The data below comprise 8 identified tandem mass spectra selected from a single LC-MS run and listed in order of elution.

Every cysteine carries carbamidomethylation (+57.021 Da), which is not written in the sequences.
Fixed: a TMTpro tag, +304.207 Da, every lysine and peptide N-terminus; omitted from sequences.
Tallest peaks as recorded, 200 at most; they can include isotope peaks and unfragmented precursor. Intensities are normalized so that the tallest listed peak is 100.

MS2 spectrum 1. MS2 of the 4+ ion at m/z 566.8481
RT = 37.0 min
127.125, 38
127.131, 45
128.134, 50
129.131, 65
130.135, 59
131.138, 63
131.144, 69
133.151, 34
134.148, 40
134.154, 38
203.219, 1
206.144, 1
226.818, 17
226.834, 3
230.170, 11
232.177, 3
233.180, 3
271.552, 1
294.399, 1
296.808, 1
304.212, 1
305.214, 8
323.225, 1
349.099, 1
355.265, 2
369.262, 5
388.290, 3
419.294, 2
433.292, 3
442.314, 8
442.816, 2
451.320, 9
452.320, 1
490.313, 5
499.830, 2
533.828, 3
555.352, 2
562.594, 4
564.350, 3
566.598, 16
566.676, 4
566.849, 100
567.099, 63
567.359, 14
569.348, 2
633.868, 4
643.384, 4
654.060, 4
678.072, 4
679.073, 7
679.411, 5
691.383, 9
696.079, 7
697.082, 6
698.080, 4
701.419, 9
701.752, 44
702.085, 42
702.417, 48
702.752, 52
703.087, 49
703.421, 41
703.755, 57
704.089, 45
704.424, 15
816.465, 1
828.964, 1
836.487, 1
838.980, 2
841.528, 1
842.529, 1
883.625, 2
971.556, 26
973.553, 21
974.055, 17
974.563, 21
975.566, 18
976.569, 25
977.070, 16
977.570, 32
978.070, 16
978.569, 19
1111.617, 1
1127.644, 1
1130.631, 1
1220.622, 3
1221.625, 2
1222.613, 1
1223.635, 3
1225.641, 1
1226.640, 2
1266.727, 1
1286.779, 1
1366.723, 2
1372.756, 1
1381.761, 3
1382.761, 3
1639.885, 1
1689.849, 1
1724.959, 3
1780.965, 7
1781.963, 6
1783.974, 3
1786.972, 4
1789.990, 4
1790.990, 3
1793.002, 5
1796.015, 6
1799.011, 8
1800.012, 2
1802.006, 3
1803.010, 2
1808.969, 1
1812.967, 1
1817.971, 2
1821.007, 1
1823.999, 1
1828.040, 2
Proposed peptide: KGANSAEDKK
Confidence in the match: 99%
Theoretical neutral mass: 2263.3642 Da
Backbone bonds with an ion: 8 of 9
Protein's organism: Bdellovibrio bacteriovorus
Peak assignments:
127.125 reporter
127.131 reporter
128.134 reporter
129.131 reporter
130.135 reporter
131.138 reporter
131.144 reporter
133.151 reporter
134.148 reporter
134.154 reporter
305.214 cleaved tag
369.262 b1++
433.292 b3++
442.314 y2++
442.816 y2++ isotope
451.320 y1
452.320 y1 isotope
490.313 b4++
499.830 y3++
533.828 b5++
562.594 parent-NH3++++
564.350 y4++
566.849 parent++++
567.099 parent++++ isotope
569.348 b6++
633.868 b7++
643.384 y6++
691.383 b8++
883.625 y2
1266.727 b7
1381.761 b8
1382.761 b8 isotope

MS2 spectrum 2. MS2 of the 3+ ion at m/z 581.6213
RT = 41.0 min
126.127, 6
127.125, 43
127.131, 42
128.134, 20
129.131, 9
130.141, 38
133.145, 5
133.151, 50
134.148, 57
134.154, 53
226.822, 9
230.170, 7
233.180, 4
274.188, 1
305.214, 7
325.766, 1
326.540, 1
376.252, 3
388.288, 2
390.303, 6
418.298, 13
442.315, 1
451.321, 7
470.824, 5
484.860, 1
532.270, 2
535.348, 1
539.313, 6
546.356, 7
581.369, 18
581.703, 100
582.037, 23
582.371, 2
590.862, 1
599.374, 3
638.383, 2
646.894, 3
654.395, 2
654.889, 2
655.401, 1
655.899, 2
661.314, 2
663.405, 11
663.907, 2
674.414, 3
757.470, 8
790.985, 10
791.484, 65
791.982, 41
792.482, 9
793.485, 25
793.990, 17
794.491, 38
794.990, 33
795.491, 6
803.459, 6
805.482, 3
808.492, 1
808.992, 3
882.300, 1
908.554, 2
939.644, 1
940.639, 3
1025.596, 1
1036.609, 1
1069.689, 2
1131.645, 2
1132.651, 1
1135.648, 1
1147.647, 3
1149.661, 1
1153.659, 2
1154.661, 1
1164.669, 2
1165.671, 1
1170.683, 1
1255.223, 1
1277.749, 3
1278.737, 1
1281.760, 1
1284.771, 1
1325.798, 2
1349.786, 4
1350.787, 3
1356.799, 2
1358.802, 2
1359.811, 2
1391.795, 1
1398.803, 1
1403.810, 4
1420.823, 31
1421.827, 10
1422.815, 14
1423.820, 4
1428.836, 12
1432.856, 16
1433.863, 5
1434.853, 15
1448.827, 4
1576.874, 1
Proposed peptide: AYVDSQNEEEVR
Confidence in the match: 90%
Theoretical neutral mass: 1741.8443 Da
Backbone bonds with an ion: 6 of 11
Protein's organism: Bdellovibrio bacteriovorus
Peak assignments:
126.127 reporter
127.125 reporter
127.131 reporter
128.134 reporter
129.131 reporter
130.141 reporter
133.145 reporter
133.151 reporter
134.148 reporter
134.154 reporter
274.188 y2
305.214 cleaved tag
376.252 b1
532.270 y4
539.313 b2
638.383 b3
661.314 y5

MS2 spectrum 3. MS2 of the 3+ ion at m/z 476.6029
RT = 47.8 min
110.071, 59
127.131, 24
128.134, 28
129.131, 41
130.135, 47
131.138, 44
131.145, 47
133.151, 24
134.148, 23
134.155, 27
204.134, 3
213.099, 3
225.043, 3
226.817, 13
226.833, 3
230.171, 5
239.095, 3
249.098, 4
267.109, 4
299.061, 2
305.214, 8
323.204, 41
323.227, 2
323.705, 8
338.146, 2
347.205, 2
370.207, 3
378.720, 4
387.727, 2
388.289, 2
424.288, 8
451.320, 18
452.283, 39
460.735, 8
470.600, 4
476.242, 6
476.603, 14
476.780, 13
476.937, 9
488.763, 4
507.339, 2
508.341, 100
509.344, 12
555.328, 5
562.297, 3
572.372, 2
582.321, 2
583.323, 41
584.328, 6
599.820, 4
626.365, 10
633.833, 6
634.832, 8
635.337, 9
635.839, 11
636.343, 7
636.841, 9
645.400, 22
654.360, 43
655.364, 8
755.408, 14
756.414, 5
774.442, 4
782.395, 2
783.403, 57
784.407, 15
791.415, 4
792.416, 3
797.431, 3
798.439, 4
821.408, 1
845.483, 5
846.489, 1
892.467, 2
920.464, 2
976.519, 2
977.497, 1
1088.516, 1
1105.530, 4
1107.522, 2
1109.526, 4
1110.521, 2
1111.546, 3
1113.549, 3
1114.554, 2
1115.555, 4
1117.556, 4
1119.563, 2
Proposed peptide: FMAEHGK
Confidence in the match: 99%
Theoretical neutral mass: 1426.7888 Da
Backbone bonds with an ion: 6 of 6
Protein's organism: Bdellovibrio bacteriovorus
Peak assignments:
110.071 immonium H
127.131 reporter
128.134 reporter
129.131 reporter
130.135 reporter
131.138 reporter
131.145 reporter
133.151 reporter
134.148 reporter
134.155 reporter
249.098 EH-H2O internal
267.109 EH internal
305.214 cleaved tag
323.204 y3++
323.705 y3++ isotope
338.146 AEH internal
378.720 y4-H2O++
387.727 y4++
424.288 a1
451.320 y1
452.283 b1
460.735 b5++
470.600 parent-H2O+++
476.603 parent+++
476.937 parent+++ isotope
488.763 y6++
508.341 y2
509.344 y2 isotope
555.328 a2
583.323 b2
584.328 b2 isotope
626.365 a3
645.400 y3
654.360 b3
655.364 b3 isotope
755.408 a4
756.414 a4 isotope
774.442 y4
783.403 b4
784.407 b4 isotope
845.483 y5
846.489 y5 isotope
892.467 a5
920.464 b5
976.519 y6

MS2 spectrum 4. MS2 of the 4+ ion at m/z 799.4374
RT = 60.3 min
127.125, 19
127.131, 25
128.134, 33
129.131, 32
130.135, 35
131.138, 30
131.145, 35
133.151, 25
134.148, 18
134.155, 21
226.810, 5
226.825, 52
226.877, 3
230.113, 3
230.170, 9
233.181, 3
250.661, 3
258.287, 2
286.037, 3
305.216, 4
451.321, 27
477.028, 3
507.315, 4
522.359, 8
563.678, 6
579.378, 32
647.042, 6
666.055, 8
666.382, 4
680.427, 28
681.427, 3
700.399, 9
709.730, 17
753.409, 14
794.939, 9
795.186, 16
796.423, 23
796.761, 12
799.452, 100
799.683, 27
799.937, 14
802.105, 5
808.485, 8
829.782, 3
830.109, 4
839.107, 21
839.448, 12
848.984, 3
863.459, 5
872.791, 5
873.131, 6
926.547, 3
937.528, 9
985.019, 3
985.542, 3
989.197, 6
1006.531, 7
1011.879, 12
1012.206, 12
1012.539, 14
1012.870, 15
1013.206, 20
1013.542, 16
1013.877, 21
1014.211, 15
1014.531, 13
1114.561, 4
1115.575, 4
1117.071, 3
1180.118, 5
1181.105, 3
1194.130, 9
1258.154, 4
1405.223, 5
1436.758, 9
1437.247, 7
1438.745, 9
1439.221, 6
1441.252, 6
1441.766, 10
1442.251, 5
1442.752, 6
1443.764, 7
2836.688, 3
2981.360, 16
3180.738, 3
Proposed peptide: KFEENKYSGMMEQTGAK
Confidence in the match: 99%
Theoretical neutral mass: 3193.7258 Da
Backbone bonds with an ion: 12 of 16
Protein's organism: Bdellovibrio bacteriovorus
Peak assignments:
127.125 reporter
127.131 reporter
128.134 reporter
129.131 reporter
130.135 reporter
131.138 reporter
131.145 reporter
133.151 reporter
134.148 reporter
134.155 reporter
230.113 QT internal
305.216 cleaved tag
451.321 y1
507.315 b3++
522.359 y2
563.678 b6+++
579.378 y3
647.042 b8+++
666.055 b9+++
680.427 y4
681.427 y4 isotope
709.730 b10+++
753.409 b11+++
794.939 parent-H2O++++
795.186 parent-NH3++++
796.423 b12+++
796.761 b12+++ isotope
808.485 y5
839.107 b13+++
839.448 b13+++ isotope
872.791 b14+++
873.131 b14+++ isotope
926.547 b7++
937.528 y6
1194.130 b12++
1258.154 b13++

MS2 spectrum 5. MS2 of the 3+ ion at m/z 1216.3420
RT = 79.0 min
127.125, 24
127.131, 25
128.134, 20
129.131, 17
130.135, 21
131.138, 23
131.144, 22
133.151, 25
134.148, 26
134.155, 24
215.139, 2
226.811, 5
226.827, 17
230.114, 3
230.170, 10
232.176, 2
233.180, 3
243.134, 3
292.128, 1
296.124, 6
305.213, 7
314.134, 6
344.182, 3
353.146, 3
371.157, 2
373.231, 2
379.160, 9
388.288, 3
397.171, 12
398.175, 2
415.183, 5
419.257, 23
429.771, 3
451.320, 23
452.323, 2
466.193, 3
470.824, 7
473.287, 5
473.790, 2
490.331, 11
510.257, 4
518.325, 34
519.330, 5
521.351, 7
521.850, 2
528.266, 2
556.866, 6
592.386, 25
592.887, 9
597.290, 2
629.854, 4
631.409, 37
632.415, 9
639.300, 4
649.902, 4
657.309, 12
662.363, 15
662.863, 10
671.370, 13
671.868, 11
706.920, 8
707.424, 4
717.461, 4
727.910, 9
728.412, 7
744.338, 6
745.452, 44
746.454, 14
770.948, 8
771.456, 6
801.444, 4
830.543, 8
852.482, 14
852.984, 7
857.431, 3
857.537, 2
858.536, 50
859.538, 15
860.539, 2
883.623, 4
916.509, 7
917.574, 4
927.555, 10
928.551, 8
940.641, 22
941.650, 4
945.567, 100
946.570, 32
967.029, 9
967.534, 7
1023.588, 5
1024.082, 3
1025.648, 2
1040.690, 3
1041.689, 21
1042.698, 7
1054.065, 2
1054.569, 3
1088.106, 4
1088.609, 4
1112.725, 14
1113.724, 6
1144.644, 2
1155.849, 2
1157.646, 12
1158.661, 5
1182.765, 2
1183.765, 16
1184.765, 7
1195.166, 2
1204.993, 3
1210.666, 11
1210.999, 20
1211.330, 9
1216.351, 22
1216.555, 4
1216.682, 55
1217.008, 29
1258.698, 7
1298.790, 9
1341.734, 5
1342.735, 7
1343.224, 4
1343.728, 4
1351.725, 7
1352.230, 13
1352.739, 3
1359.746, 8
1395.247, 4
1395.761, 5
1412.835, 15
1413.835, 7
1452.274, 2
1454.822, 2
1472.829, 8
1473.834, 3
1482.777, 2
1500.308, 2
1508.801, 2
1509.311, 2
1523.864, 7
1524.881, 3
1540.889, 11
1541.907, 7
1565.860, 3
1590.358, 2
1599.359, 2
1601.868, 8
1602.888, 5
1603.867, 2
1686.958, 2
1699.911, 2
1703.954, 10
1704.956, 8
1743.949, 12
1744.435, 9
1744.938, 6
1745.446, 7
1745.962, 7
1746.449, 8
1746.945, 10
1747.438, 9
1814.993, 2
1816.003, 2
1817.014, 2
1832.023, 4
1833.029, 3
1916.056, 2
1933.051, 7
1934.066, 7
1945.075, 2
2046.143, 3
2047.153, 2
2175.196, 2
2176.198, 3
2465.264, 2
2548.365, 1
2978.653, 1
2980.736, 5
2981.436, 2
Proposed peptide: NVLNLSPDTTIEITQYQNDAATGKK
Confidence in the match: 99%
Theoretical neutral mass: 3646.0035 Da
Backbone bonds with an ion: 23 of 24
Protein's organism: Bdellovibrio bacteriovorus
Peak assignments:
127.125 reporter
127.131 reporter
128.134 reporter
129.131 reporter
130.135 reporter
131.138 reporter
131.144 reporter
133.151 reporter
134.148 reporter
134.155 reporter
215.139 TI internal
230.114 TQ internal
243.134 IE internal
292.128 QY internal
296.124 PDT-H2O internal
305.213 cleaved tag
314.134 PDT internal
344.182 TIE internal
415.183 PDTT internal
419.257 b1
451.320 y1
452.323 y1 isotope
470.824 y3++
490.331 a2
518.325 b2
519.330 b2 isotope
521.351 y4++
521.850 y4++ isotope
528.266 PDTTI internal
556.866 y5++
592.386 y6++
592.887 y6++ isotope
631.409 b3
632.415 b3 isotope
649.902 y7++
657.309 PDTTIE internal
706.920 y8++
707.424 y8++ isotope
717.461 a4
745.452 b4
746.454 b4 isotope
770.948 y9++
771.456 y9++ isotope
830.543 a5
852.482 y10++
852.984 y10++ isotope
858.536 b5
859.538 b5 isotope
860.539 b5 2nd isotope
883.623 y2
916.509 y11++
917.574 a6
927.555 b6-H2O
928.551 b6-H2O isotope
940.641 y3
941.650 y3 isotope
945.567 b6
946.570 b6 isotope
967.029 y12++
967.534 y12++ isotope
1041.689 y4
1042.698 y4 isotope
1088.106 y14++
1088.609 y14++ isotope
1112.725 y5
1113.724 y5 isotope
1144.644 y15++
1157.646 b8
1183.765 y6
1184.765 y6 isotope
1195.166 y16++
1210.666 parent-NH3+++
1210.999 parent-NH3+++ isotope
1211.330 parent-NH3+++ 2nd isotope
1258.698 b9
1298.790 y7
1341.734 b10-H2O
1342.735 b10-H2O isotope
1343.728 b10-H2O 2nd isotope
1351.725 y19++
1352.230 y19++ isotope
1352.739 y19++ 2nd isotope
1359.746 b10
1395.247 y20++
1412.835 y8
1413.835 y8 isotope
1454.822 b11-H2O
1472.829 b11
1473.834 b11 isotope
1508.801 y22++
1509.311 y22++ isotope
1523.864 y9-NH3
1540.889 y9
1601.868 b12
1703.954 y10
1704.956 y10 isotope
1814.993 y11-NH3
1816.003 b14
1817.014 b14 isotope
1832.023 y11
1833.029 y11 isotope
1933.051 y12
1934.066 y12 isotope
2046.143 y13
2047.153 y13 isotope
2175.196 y14
2176.198 y14 isotope

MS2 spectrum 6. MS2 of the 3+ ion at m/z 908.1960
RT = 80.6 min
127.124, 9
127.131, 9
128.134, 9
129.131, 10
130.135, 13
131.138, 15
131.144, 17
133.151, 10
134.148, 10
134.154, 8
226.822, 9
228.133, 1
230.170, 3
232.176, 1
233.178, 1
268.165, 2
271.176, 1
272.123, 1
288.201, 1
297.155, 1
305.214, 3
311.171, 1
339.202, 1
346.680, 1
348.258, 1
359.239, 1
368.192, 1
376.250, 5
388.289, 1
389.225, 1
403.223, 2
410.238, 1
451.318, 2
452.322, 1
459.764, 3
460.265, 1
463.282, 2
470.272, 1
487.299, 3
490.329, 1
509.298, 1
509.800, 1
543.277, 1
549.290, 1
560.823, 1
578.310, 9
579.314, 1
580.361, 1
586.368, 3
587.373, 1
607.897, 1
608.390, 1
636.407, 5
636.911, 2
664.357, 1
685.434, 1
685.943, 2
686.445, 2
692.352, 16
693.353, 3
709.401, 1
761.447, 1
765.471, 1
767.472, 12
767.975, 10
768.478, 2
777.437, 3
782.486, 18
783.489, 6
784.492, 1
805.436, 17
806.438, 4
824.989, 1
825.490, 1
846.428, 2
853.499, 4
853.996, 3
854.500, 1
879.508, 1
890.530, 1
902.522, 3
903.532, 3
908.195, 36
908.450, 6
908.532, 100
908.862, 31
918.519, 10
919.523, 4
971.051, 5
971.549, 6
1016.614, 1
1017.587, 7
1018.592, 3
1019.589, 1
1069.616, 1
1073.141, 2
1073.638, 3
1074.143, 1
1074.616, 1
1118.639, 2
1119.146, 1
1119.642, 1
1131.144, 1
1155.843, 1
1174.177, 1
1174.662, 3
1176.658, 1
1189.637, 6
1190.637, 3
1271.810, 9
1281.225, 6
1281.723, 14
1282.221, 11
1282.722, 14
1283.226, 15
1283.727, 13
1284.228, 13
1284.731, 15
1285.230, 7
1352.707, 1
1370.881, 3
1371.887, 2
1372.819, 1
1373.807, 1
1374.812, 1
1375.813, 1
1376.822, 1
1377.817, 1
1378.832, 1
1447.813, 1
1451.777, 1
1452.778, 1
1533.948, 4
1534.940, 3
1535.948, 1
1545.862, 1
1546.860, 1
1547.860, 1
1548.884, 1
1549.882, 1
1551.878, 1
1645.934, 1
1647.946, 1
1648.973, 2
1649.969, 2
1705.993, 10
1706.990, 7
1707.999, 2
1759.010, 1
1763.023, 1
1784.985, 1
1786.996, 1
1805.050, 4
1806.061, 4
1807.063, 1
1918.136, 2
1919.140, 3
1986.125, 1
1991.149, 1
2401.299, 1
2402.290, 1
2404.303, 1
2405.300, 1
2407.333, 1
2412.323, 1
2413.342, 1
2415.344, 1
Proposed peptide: ASDNILVGDYVGKPVVQALR
Confidence in the match: 99%
Theoretical neutral mass: 2721.5674 Da
Backbone bonds with an ion: 18 of 19
Protein's organism: Bdellovibrio bacteriovorus
Peak assignments:
127.124 reporter
127.131 reporter
128.134 reporter
129.131 reporter
130.135 reporter
131.138 reporter
131.144 reporter
133.151 reporter
134.148 reporter
134.154 reporter
228.133 NI internal
271.176 y2-NH3
272.123 VGD internal
288.201 y2
305.214 cleaved tag
348.258 a1
359.239 y3
376.250 b1
463.282 b2
470.272 y4-NH3
487.299 y4
490.329 GK internal
578.310 b3
579.314 b3 isotope
586.368 y5
587.373 y5 isotope
607.897 y8++
636.407 y9++
636.911 y9++ isotope
664.357 a4
685.434 y6
685.943 y10++
686.445 y10++ isotope
692.352 b4
693.353 b4 isotope
765.471 y7-NH3
767.472 y11++
767.975 y11++ isotope
768.478 y11++ 2nd isotope
777.437 a5
782.486 y7
783.489 y7 isotope
784.492 y7 2nd isotope
805.436 b5
806.438 b5 isotope
824.989 y12++
825.490 y12++ isotope
853.499 y13++
853.996 y13++ isotope
854.500 y13++ 2nd isotope
890.530 a6
902.522 parent-NH3+++
908.195 parent+++
908.532 parent+++ isotope
908.862 parent+++ 2nd isotope
918.519 b6
919.523 b6 isotope
971.051 b13++
971.549 b13++ isotope
1017.587 b7
1018.592 b7 isotope
1019.589 b7 2nd isotope
1073.141 y17++
1073.638 y17++ isotope
1074.143 y17++ 2nd isotope
1074.616 b8
1118.639 b16++
1119.146 b16++ isotope
1119.642 b16++ 2nd isotope
1174.177 y19++
1189.637 b9
1190.637 b9 isotope
1271.810 y9
1352.707 b10
1370.881 y10
1371.887 y10 isotope
1451.777 b11
1452.778 b11 isotope
1533.948 y11
1534.940 y11 isotope
1535.948 y11 2nd isotope
1648.973 y12
1649.969 y12 isotope
1705.993 y13
1706.990 y13 isotope
1707.999 y13 2nd isotope
1805.050 y14
1806.061 y14 isotope
1807.063 y14 2nd isotope
1918.136 y15
1919.140 y15 isotope

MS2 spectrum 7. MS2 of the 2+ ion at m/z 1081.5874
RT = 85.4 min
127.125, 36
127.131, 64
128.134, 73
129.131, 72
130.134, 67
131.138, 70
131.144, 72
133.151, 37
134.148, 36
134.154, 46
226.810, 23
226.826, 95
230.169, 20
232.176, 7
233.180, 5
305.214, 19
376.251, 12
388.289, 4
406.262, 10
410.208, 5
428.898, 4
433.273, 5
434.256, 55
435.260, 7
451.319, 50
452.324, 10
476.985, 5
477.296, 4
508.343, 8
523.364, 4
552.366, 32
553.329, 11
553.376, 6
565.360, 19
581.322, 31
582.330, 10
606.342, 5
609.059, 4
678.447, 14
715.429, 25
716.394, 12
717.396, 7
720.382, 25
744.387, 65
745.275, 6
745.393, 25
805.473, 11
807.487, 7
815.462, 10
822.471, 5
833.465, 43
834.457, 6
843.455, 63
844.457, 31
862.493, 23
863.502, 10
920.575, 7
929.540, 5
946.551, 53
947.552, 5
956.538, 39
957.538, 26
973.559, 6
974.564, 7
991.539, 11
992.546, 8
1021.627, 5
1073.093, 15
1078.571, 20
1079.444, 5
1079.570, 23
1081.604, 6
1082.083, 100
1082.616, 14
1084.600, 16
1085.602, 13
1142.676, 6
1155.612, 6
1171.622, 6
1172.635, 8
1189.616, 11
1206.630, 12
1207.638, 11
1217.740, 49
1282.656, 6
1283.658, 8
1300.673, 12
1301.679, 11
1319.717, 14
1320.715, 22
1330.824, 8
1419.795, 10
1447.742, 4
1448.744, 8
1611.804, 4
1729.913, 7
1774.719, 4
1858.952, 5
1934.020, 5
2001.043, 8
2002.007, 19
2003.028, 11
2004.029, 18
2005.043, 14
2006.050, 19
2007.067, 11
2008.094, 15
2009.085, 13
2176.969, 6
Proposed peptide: EFYVLQSEFYTK
Confidence in the match: 99%
Theoretical neutral mass: 2161.1593 Da
Backbone bonds with an ion: 11 of 11
Protein's organism: Bdellovibrio bacteriovorus
Peak assignments:
127.125 reporter
127.131 reporter
128.134 reporter
129.131 reporter
130.134 reporter
131.138 reporter
131.144 reporter
133.151 reporter
134.148 reporter
134.154 reporter
305.214 cleaved tag
406.262 a1
410.208 FYV internal
434.256 b1
435.260 b1 isotope
451.319 y1
452.324 y1 isotope
552.366 y2
553.329 a2
581.322 b2
582.330 b2 isotope
715.429 y3
716.394 a3
717.396 a3 isotope
744.387 b3
745.393 b3 isotope
815.462 a4
843.455 b4
844.457 b4 isotope
862.493 y4
863.502 y4 isotope
956.538 b5
957.538 b5 isotope
991.539 y5
992.546 y5 isotope
1078.571 y6
1079.570 y6 isotope
1084.600 b6
1085.602 b6 isotope
1171.622 b7
1172.635 b7 isotope
1206.630 y7
1207.638 y7 isotope
1282.656 b8-H2O
1283.658 b8-H2O isotope
1300.673 b8
1301.679 b8 isotope
1319.717 y8
1320.715 y8 isotope
1447.742 b9
1448.744 b9 isotope

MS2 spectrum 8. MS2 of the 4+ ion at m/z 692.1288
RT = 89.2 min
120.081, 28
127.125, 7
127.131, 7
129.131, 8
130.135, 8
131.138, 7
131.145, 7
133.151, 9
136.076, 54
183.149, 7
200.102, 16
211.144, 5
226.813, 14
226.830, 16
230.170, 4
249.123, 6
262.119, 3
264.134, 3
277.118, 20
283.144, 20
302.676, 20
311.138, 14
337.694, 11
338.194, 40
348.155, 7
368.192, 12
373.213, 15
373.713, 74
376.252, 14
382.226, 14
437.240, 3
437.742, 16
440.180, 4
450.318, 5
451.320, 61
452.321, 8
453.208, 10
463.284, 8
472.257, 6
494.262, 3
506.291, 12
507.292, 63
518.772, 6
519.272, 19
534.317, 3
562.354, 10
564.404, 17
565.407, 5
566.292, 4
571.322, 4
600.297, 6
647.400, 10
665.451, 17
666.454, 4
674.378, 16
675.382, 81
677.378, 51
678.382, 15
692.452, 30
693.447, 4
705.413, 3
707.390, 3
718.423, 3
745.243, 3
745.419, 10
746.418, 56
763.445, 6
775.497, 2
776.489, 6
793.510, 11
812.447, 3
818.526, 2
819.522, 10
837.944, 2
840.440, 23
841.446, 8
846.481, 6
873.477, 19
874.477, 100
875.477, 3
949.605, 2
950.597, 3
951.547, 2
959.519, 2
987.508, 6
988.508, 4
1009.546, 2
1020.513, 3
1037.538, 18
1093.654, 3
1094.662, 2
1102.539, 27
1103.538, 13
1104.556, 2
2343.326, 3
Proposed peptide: GTVDYFDPLFNVGSGVQTIK
Confidence in the match: 99%
Theoretical neutral mass: 2764.4933 Da
Backbone bonds with an ion: 12 of 19
Protein's organism: Bdellovibrio bacteriovorus
Peak assignments:
120.081 immonium F
127.125 reporter
127.131 reporter
129.131 reporter
130.135 reporter
131.138 reporter
131.145 reporter
133.151 reporter
136.076 immonium Y
451.320 y1
452.321 y1 isotope
463.284 b2
472.257 PLFN internal
562.354 b3
564.404 y2
565.407 y2 isotope
571.322 PLFNV internal
665.451 y3
666.454 y3 isotope
677.378 b4
678.382 b4 isotope
775.497 y4-H2O
776.489 y4-NH3
793.510 y4
812.447 a5
840.440 b5
841.446 b5 isotope
949.605 y6
959.519 a6
987.508 b6
988.508 b6 isotope
1093.654 y8
1094.662 y8 isotope
1102.539 b7
1103.538 b7 isotope

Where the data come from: Organism of origin: Bdellovibrio bacteriovorus HD100. The sample: strain: HD100 and K-12 MG1655; material: cell pellet; genotype: wild type; medium: Ca/HEPES buffer. Cleaved with trypsin. Instrument of acquisition: Orbitrap Fusion Lumos.